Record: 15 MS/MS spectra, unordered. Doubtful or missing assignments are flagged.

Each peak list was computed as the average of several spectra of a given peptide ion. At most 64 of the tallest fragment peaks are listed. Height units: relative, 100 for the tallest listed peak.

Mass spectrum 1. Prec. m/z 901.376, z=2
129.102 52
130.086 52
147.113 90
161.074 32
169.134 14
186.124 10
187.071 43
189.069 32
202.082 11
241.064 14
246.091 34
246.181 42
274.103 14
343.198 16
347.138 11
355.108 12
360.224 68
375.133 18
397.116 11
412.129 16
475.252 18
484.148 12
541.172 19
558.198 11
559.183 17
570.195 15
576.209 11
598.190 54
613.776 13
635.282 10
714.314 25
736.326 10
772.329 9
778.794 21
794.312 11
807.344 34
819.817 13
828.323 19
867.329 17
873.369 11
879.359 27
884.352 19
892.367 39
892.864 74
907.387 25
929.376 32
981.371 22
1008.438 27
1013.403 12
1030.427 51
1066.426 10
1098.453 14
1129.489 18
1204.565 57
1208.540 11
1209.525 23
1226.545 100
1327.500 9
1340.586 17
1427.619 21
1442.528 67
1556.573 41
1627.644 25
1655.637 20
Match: GMGESNPVTGNTC(+57.02)DNVK and a sodium ion in place of a proton (+21.982 Da), position not fixed by the fragments
ID confidence: 0.99
From protein: Outer membrane protein A (ompA, P0A910) | Residues: 299-315
Peak annotations: 147.113 y1+; 892.864 precursor-NH3++; 360.224 y3+; 1442.528 b14+; 1204.565 y11+; 598.190 b6+; 130.086 y1-NH3+; 129.102 y1-H2O+; 246.181 y2+; 1556.573 b15+; 892.367 precursor-H2O++; 246.091 b3+; 807.344 y15++; 161.074 a2+; 189.069 b2+; 1008.438 y9+; 1627.644 a16+; 907.387 y8+; 1655.637 b16+; 475.252 y4+; 343.198 y3-NH3+; 570.195 a6+; 484.148 b5+; 202.082 internal SN; 794.312 b8+; 397.116 b4+; 635.282 y5+; 1066.426 b11+; 736.326 y6+; 1327.500 b13+

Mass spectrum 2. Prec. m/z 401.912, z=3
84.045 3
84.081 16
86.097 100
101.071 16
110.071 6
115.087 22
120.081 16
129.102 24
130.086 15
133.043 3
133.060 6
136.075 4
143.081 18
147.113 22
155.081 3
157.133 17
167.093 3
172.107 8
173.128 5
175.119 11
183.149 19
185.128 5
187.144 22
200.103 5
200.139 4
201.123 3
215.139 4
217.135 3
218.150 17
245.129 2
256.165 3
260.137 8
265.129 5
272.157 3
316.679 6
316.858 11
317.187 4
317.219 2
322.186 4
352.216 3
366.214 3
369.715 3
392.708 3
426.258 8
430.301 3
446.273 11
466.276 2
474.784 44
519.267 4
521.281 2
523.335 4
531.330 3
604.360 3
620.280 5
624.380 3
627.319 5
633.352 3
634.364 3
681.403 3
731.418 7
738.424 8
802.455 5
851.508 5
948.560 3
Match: AALPLNH(+57.02)LVAK
ID confidence: 0.99
Cleavages seen: 9 of 10 | From protein: Tryptophan synthase alpha chain (trpA, P0A877) | Residues: 189-199 | Residues whose order the peaks leave open: none
Peak annotations: 86.097 Imm-L/I; 474.784 y8++; 129.102 y1-H2O+; 147.113 y1+; 115.087 a2+; 143.081 b2+; 157.133 internal AL-CO; 218.150 y2+; 84.081 Imm-K-NH3; 130.086 y1-NH3+; 316.858 y8+++; 738.424 y6+; 426.258 y7++; 731.418 internal PLNH(+57.02)LV; 110.071 Imm-H; 185.128 internal AL; 851.508 y7+; 317.187 y8+++ M+1; 200.139 y2-H2O+; 519.267 internal PLNH(+57.02); 430.301 y4+; 624.380 y5+; 531.330 y9++; 948.560 y8+; 201.123 y2-NH3+; 369.715 y6++; 256.165 b3+; 466.276 y8-NH3++; 317.219 y3+; 521.281 internal NH(+57.02)LV

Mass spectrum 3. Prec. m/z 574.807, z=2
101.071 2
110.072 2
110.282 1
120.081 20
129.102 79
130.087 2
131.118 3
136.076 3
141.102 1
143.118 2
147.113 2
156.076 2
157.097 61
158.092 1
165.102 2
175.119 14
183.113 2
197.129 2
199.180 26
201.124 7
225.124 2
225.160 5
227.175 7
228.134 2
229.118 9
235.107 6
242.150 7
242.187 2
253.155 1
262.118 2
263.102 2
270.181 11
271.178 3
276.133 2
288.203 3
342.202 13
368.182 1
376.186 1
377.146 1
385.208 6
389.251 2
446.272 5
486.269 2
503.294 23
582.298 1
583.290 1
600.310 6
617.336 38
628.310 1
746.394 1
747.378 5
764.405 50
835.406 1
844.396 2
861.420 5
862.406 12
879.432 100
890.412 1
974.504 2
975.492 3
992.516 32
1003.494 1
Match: (+43.01)-LIDFNGGTLR
ID confidence: 0.99
Cleavages seen: 9 of 9 | From protein: Cytosol non-specific dipeptidase (pepD, P15288) | Residues: 246-255 | Residues whose order the peaks leave open: none
Peak annotations: 879.432 y8+; 129.102 a1+; 157.097 b1+; 764.405 y7+; 617.336 y6+; 992.516 y9+; 503.294 y5+; 120.081 Imm-F; 175.119 y1+; 862.406 y8-NH3+; 270.181 b2+; 229.118 internal ID; 201.124 internal ID-CO; 385.208 b3+; 235.107 internal DF-CO; 600.310 y6-NH3+; 747.378 y7-NH3+; 446.272 y4+; 975.492 y9-NH3+; 288.203 y2+; 271.178 y2-NH3+; 262.118 internal FN; 389.251 y3+; 242.187 a2+; 263.102 internal DF; 486.269 y5-NH3+; 746.394 y7-H2O+; 158.092 y1-NH3+; 628.310 b5-H2O+; 377.146 internal DFN; 376.186 internal IDF

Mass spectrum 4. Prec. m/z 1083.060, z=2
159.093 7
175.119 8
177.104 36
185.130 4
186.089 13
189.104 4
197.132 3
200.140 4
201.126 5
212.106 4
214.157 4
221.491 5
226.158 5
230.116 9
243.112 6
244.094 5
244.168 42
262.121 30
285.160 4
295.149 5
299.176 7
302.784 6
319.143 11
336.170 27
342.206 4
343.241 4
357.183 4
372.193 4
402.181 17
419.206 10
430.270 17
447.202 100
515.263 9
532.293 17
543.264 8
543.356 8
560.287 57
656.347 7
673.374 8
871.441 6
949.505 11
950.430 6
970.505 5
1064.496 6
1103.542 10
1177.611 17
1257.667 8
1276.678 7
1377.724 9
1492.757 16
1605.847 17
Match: (+57.02)-FGGQILDTVDIENYISVPK
ID confidence: 0.99
Cleavages seen: 14 of 18 | From protein: Alkyl hydroperoxide reductase subunit F (ahpF, P35340) | Residues: 245-263 | Residues whose order the peaks leave open: F1-G2, E12-Y14, P18-K19
Peak annotations: 447.202 b4+; 560.287 b5+; 244.168 y2+; 177.104 a1+; 262.121 b2+; 430.270 y4+; 1605.847 y14+; 532.293 a5+; 1177.611 y10+; 1492.757 y13+; 186.089 internal GQ; 319.143 b3+; 949.505 y8+; 419.206 a4+; 1103.542 b10+; 1377.724 y12+; 673.374 b6+; 543.356 y5+; 543.264 b5-NH3+; 299.176 internal GQI; 1276.678 y11+; 656.347 b6-NH3+; 871.441 b8-H2O+; 243.112 internal GGQ; 226.158 y2-H2O+; 201.126 internal TV; 244.094 internal EN; 970.505 b9-H2O+; 343.241 y3+; 342.206 internal ILD; 357.183 internal IEN; 197.132 internal VP

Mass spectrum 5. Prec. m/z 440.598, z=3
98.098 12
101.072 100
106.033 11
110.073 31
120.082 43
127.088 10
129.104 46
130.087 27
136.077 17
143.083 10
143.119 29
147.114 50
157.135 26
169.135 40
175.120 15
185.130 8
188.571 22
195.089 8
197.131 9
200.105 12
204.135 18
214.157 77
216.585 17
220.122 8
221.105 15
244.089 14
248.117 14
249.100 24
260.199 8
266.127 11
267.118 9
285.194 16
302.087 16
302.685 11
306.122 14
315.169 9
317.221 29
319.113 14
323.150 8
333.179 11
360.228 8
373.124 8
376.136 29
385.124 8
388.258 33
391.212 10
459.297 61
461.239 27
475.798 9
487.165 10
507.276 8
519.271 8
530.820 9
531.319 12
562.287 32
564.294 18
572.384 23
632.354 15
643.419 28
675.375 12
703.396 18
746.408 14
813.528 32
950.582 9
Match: (+57.02)-AIQHGLAIAAGIK
ID confidence: 0.90
Other candidates: AIQH(+57.02)GLAIAAGIK (confidence 0.05)
The doubt is over which residue is modified.
Cleavages seen: 10 of 12 | From protein: Cytosol aminopeptidase (pepA, P68767) | Residues: 173-185 | Residues whose order the peaks leave open: A1-Q3
Peak annotations under the best match: 101.072 a1+; 214.157 a2+; 459.297 y5+; 147.114 y1+; 129.104 y1-H2O+; 388.258 y4+; 813.528 y9+; 110.073 Imm-H; 317.221 y3+; 643.419 y7+; 130.087 y1-NH3+; 157.135 internal LA-CO; 572.384 y6+; 564.294 b5+; 531.319 y11-NH3++; 200.105 internal AAG; 266.127 internal QH; 143.083 internal AA; 950.582 y10+; 475.798 y10++; 507.276 b4+; 260.199 y2+; 195.089 internal HG; 323.150 internal QHG; 185.130 internal LA

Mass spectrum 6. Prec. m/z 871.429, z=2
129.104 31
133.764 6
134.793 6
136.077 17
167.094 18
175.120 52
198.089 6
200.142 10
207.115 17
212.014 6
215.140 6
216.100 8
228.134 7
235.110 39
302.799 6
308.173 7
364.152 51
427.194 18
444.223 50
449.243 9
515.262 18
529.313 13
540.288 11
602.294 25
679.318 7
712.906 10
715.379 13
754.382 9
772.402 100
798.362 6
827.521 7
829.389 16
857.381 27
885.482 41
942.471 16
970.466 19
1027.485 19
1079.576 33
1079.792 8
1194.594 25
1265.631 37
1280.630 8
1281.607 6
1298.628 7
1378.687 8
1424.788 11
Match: YAEIADH(+57.02)LGLSAPGDR
ID confidence: 0.99
Cleavages seen: 12 of 15 | From protein: Bifunctional aldehyde-alcohol dehydrogenase AdhE (adhE, P0A9Q7) | Residues: 775-790 | Residues whose order the peaks leave open: Y1-A2, P13-D15
Peak annotations: 772.402 y8+; 175.120 y1+; 364.152 b3+; 444.223 y4+; 885.482 y9+; 235.110 b2+; 1265.631 y12+; 1079.576 y10+; 857.381 b7+; 602.294 y6+; 1194.594 y11+; 970.466 b8+; 1027.485 b9+; 515.262 y5+; 427.194 y4-NH3+; 136.077 Imm-Y; 207.115 a2+; 829.389 a7+; 942.471 a8+; 715.379 y7+; 540.288 y10++; 754.382 y14++; 1280.630 b12-H2O+; 308.173 internal H(+57.02)L

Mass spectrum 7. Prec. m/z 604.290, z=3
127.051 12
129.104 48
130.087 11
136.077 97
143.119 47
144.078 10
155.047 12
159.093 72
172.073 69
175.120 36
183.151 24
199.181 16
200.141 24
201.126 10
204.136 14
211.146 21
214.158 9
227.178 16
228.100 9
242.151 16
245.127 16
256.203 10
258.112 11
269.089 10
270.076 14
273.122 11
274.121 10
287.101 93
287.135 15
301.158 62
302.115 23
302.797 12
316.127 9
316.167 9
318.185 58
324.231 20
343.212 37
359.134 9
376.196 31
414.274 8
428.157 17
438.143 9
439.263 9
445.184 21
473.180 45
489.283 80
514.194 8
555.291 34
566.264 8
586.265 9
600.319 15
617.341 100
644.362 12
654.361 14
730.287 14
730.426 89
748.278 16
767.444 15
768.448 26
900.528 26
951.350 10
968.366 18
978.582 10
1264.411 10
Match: (+57.02)-NTDGSTDYGILQINSR
ID confidence: 0.98
Cleavages seen: 10 of 15 | Residues whose order the peaks leave open: D3-D7, N14-S15
Peak annotations: 617.341 y5+; 136.077 Imm-Y; 730.426 y6+; 489.283 y4+; 172.073 b1+; 175.120 y1+; 376.196 y3+; 900.528 y8+; 968.366 b9+; 748.278 b7+; 245.127 a2+; 227.178 internal IL; 242.151 internal LQ; 199.181 internal IL-CO; 600.319 y5-NH3+; 273.122 b2+; 144.078 a1+; 951.350 b9-NH3+; 214.158 internal LQ-CO; 514.194 b5-H2O+

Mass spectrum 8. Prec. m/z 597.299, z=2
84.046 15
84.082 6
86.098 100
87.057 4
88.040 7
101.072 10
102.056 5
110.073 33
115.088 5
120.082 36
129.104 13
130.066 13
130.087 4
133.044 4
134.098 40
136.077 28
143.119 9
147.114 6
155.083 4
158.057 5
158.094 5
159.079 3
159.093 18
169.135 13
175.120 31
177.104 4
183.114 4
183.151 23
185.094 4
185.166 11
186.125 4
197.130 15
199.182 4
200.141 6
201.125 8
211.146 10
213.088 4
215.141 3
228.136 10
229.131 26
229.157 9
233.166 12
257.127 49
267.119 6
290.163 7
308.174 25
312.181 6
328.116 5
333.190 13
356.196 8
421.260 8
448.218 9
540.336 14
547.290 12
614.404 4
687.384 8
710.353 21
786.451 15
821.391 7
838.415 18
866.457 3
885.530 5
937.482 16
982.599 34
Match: (+43.01)-GGVVQYVDASR
ID confidence: 0.99
Cleavages seen: 8 of 10 | From protein: DNA-directed RNA polymerase subunit beta (rpoB, P0A8V2) | Residues: 721-731 | Residues whose order the peaks leave open: G1-G2, A9-S10
Peak annotations: 257.127 b3+; 175.120 y1+; 136.077 Imm-Y; 229.131 a3+; 710.353 y6+; 838.415 y7+; 937.482 y8+; 84.046 Imm-Q-NH3; 333.190 y3+; 547.290 y5+; 101.072 Imm-Q; 448.218 y4+; 356.196 b4+; 821.391 y7-NH3+; 88.040 Imm-D; 158.094 y1-NH3+; 158.057 b2+

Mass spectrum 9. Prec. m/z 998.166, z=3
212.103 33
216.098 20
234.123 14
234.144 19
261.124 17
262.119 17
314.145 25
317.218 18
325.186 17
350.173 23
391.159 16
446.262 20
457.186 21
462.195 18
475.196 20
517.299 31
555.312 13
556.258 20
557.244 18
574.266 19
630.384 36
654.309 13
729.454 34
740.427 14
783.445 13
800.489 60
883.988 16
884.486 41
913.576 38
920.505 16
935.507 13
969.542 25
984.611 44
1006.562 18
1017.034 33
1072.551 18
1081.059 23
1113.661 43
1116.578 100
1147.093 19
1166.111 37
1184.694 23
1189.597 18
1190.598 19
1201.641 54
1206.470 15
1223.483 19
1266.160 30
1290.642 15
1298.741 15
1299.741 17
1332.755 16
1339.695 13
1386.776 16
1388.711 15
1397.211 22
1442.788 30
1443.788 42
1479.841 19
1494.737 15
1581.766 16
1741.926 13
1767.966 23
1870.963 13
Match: AQ(+0.98)NFEAVAQYQFDFGLRPSLAYLQSK
ID confidence: 0.80
Other candidates: AQN(+0.98)FEAVAQYQFDFGLRPSLAYLQSK (confidence 0.20)
The doubt is over which residue is modified.
From protein: Outer membrane porin C (ompC, P06996) | Residues: 277-302
Peak annotations under the best match: 1116.578 y19++; 1201.641 y21++; 1166.111 y20++; 1017.034 y17++; 1266.160 y22++; 1081.059 y18++; 446.262 y8-H2O++; 234.144 y2+; 1479.841 y13+; 1006.562 y9+; 1072.551 y18-NH3++; 462.195 b4+; 1332.755 y12+; 391.159 internal Q(+0.98)NF; 740.427 y13++; 1741.926 y15+; 1339.695 y23++; 935.507 y16++

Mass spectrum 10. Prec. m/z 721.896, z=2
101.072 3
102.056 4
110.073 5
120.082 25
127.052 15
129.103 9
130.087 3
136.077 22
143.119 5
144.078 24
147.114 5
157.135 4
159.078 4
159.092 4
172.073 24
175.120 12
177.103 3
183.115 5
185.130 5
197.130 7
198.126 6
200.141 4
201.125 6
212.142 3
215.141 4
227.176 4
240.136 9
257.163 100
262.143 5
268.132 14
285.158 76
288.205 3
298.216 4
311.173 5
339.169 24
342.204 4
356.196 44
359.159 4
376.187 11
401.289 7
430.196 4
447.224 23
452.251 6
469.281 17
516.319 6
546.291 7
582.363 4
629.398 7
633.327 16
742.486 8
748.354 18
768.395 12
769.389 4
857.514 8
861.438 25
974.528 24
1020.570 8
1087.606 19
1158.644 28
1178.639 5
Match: (+57.02)-NLALLLDSVANDK
ID confidence: 0.99
Cleavages seen: 12 of 12 | From protein: Cytosol non-specific dipeptidase (pepD, P15288) | Residues: 297-309 | Residues whose order the peaks leave open: none
Peak annotations: 257.163 a2+; 285.158 b2+; 356.196 b3+; 1158.644 y11+; 861.438 y8+; 172.073 b1+; 339.169 b3-NH3+; 144.078 a1+; 974.528 y9+; 447.224 y4+; 1087.606 y10+; 748.354 y7+; 469.281 b4+; 633.327 y6+; 268.132 b2-NH3+; 376.187 y3+; 129.103 y1-H2O+; 546.291 y5+; 452.251 b4-NH3+; 185.130 internal LA; 262.143 y2+; 147.114 y1+; 342.204 internal LLD; 157.135 internal LA-CO; 430.196 y4-NH3+; 227.176 internal LL; 359.159 y3-NH3+; 298.216 internal LAL; 582.363 b5+; 130.087 y1-NH3+

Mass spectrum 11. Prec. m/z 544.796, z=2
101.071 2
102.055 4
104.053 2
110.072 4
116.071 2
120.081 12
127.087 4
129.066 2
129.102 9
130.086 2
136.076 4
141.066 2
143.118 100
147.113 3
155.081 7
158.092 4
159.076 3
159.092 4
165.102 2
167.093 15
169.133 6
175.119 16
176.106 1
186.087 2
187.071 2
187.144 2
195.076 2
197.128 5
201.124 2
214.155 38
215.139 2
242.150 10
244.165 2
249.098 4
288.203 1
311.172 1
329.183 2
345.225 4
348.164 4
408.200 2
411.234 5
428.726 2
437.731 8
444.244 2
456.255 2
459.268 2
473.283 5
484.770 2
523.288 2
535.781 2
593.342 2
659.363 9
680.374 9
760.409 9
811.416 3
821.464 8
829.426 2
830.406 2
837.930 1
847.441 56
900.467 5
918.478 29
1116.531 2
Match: (+57.02)-LASTWQGIR
ID confidence: 0.99
Cleavages seen: 8 of 8 | From protein: Transaldolase B (talB, P0A870) | Residues: 133-141 | Residues whose order the peaks leave open: none
Peak annotations: 143.118 a1+; 847.441 y7+; 214.155 a2+; 918.478 y8+; 175.119 y1+; 242.150 b2+; 659.363 y5+; 760.409 y6+; 900.467 y8-H2O+; 473.283 y4+; 345.225 y3+; 159.092 Imm-W; 158.092 y1-NH3+; 159.076 internal AS; 101.071 Imm-Q; 186.087 internal QG; 456.255 y4-NH3+; 829.426 y7-H2O+; 329.183 b3+; 141.066 internal AS-H2O; 288.203 y2+; 311.172 b3-H2O+

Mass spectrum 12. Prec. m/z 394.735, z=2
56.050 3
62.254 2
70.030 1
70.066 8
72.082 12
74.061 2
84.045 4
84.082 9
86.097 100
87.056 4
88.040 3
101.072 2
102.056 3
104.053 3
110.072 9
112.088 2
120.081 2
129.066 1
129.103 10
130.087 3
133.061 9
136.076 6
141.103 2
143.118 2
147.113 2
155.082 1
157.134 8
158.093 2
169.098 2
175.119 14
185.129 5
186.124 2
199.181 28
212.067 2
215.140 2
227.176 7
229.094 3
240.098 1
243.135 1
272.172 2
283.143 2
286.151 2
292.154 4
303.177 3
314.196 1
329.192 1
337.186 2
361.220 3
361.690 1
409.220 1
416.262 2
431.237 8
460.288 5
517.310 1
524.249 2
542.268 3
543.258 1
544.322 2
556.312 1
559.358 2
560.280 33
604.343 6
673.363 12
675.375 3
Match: LAGSLTAR
ID confidence: 0.50
Other candidates: IASTVAAR (confidence 0.30); another sequence or form (confidence 0.20)
Another sequence also explains some of the peaks.
Peak annotations under the best match: 86.097 Imm-L/I; 175.119 y1+; 157.134 a2+; 604.343 y6+; 460.288 y4+; 185.129 b2+; 675.375 y7+; 74.061 Imm-T; 158.093 y1-NH3+; 112.088 Imm-R-NH3; 329.192 y3-H2O+

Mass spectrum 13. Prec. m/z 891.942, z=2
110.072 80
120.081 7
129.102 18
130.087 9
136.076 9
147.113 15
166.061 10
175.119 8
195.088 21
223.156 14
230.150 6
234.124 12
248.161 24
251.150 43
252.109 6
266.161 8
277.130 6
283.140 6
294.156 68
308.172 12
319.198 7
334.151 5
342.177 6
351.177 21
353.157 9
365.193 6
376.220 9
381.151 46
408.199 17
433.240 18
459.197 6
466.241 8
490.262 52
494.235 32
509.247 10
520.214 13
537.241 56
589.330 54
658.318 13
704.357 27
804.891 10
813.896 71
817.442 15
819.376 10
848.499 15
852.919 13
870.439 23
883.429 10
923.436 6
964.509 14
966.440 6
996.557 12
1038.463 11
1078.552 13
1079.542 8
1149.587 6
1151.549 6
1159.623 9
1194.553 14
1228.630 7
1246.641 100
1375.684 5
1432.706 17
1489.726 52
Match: (+43.01)-LHGGEPANFLDVGGGATK
ID confidence: 0.99
Cleavages seen: 17 of 17 | From protein: Succinate--CoA ligase [ADP-forming] subunit beta (sucC, P0A836) | Residues: 278-295 | Residues whose order the peaks leave open: none
Peak annotations: 1246.641 y13+; 110.072 Imm-H; 813.896 y17++; 294.156 b2+; 537.241 b5+; 589.330 y7+; 1489.726 y16+; 490.262 y6+; 381.151 internal HGGE; 704.357 y8+; 248.161 y2+; 351.177 b3+; 195.088 internal HG; 129.102 a1+; 433.240 y5+; 1432.706 y15+; 408.199 b4+; 817.442 y9+; 147.113 y1+; 964.509 y10+; 1194.553 b11+; 1078.552 y11+; 658.318 internal PANFLD; 509.247 a5+; 883.429 precursor-NH3++; 804.891 y17-H2O++; 819.376 b8+; 376.220 y4+; 130.087 y1-NH3+; 266.161 a2+; 1079.542 y11+ M+1; 120.081 Imm-F; 319.198 y3+; 1228.630 y13-H2O+; 966.440 b9+; 283.140 internal PAN; 230.150 y2-H2O+; 1149.587 y12+; 252.109 internal HGG; 1375.684 y14+

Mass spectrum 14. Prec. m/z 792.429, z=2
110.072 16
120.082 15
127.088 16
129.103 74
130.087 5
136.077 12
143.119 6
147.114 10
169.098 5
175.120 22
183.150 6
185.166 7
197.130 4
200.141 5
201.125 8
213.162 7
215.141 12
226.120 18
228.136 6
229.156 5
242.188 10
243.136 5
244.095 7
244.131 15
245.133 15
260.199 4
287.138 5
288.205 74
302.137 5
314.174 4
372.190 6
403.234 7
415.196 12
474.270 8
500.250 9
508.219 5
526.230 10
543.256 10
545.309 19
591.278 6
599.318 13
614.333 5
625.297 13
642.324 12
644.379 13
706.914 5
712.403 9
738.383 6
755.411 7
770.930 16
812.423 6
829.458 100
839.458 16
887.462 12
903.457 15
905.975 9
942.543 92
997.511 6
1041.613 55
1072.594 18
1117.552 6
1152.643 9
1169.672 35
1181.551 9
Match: GADK(+43.01)QVIGQVAADLR
ID confidence: 0.55
Other candidates: (+43.01)-GADKQVIGQVAADLR (confidence 0.40)
The doubt is over which residue is modified.
From protein: Large ribosomal subunit protein uL6 (rplF, P0AG55) | Residues: 135-149
Peak annotations under the best match: 829.458 y8+; 942.543 y9+; 288.205 y2+; 1041.613 y10+; 1169.672 y11+; 175.120 y1+; 545.309 y5+; 644.379 y6+; 625.297 b6-NH3+; 642.324 b6+; 415.196 b4+; 526.230 b5-NH3+; 543.256 b5+; 1152.643 y11-NH3+; 474.270 y4+; 244.095 b3+; 403.234 y3+; 185.166 internal VI-CO; 755.411 b7+; 213.162 internal VI; 228.136 internal QV; 738.383 b7-NH3+; 200.141 internal QV-CO; 287.138 internal DK(+43.01); 614.333 a6+

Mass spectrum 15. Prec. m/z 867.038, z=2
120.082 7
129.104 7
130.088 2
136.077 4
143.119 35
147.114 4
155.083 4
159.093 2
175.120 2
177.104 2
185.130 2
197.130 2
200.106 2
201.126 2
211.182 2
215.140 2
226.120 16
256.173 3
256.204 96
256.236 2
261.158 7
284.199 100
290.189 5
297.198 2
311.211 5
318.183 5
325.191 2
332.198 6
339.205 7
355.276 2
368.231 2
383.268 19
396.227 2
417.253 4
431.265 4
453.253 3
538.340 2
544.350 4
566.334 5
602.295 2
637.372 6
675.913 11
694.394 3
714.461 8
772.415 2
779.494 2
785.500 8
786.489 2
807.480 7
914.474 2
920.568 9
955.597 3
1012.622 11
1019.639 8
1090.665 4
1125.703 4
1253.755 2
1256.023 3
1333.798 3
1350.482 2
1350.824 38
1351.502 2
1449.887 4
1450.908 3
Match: (+57.02)-LLVPGALGGLAGLLVANK
ID confidence: 0.99
Cleavages seen: 13 of 17 | From protein: Inner membrane protein YebE (yebE, P33218) | Residues: 30-47 | Residues whose order the peaks leave open: L1-L2, G5-A6, G9-L10, G12-L13
Peak annotations: 284.199 b2+; 256.204 a2+; 1350.824 y15+; 143.119 a1+; 383.268 b3+; 226.120 internal PGA; 1012.622 y11+; 675.913 y15++; 1019.639 b11+; 785.500 y8+; 714.461 y7+; 261.158 y2+; 129.104 y1-H2O+; 339.205 internal PGAL; 332.198 y3+; 1449.887 y16+; 431.265 y4+; 1125.703 y12+; 155.083 internal PG; 147.114 y1+; 544.350 y5+; 1450.908 y16+ M+1; 955.597 y10+; 1333.798 y15-NH3+; 453.253 internal PGALGG; 396.227 internal PGALG; 130.088 y1-NH3+; 197.130 internal VP; 1253.755 y14+; 325.191 internal VPGA; 185.130 internal AL; 355.276 a3+

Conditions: The sample under study is from Escherichia coli. Fragmentation: HCD.